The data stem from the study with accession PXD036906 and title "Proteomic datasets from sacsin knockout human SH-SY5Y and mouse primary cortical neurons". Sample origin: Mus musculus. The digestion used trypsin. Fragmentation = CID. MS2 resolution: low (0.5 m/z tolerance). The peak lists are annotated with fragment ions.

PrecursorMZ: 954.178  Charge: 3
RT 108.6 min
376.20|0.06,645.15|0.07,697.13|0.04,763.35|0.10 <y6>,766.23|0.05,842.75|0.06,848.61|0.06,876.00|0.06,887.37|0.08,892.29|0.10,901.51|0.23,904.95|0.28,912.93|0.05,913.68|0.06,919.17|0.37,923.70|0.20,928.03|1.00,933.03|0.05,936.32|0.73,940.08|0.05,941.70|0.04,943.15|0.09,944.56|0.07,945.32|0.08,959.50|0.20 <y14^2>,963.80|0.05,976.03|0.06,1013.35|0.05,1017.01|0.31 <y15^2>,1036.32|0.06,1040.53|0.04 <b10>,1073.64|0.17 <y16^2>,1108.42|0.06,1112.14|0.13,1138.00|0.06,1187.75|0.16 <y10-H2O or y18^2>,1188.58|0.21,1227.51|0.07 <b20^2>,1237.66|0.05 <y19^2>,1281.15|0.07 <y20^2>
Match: LSVSVTQLDPK(tmt)EEELSLQDITMR - 99%
Calculated mass: 2859.5102 Da | Share of listed intensity explained: 20% | Backbone bonds with an ion: 8 of 22 | Protein's organism: Mus musculus | Observed mass: 2859.512 Da | Residues whose order the peaks leave open: L1-V3, V5-Q7, K11-L17, Q18-I20, T21-R23